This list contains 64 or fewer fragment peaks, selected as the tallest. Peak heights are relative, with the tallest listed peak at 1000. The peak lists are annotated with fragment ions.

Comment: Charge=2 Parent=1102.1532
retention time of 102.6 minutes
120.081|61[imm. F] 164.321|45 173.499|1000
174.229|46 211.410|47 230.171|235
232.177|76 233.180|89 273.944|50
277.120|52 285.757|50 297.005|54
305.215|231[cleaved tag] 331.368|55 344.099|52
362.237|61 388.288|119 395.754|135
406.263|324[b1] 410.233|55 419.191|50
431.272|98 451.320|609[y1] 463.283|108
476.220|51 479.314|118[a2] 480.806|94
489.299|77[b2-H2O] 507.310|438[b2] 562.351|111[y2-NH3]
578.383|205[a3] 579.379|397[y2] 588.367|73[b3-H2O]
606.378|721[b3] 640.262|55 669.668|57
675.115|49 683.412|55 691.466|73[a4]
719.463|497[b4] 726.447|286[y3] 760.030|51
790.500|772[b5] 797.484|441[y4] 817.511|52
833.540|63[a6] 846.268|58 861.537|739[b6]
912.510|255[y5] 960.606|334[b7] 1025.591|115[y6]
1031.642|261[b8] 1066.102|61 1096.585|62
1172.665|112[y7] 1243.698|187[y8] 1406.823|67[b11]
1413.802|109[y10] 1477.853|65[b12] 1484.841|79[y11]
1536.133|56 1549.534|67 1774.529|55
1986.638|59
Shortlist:
  [TMTpro]-TTVLAAVAFLDAFQK[TMTpro]: very strong
Formula: C91[13C]14H169N19[15N]4O27
Matched intensity: 70%
Cleavages seen: 14 of 14
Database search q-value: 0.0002
Protein's organism: Rattus norvegicus
Precursor neutral mass: 2202.292 Da
Order not shown by the fragments: none

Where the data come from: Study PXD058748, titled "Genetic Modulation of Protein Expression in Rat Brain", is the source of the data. organism=Rattus norvegicus. Sample details: material: whole brain. Proteins were digested with trypsin. Recorded with HCD fragmentation (instrument: Orbitrap Fusion).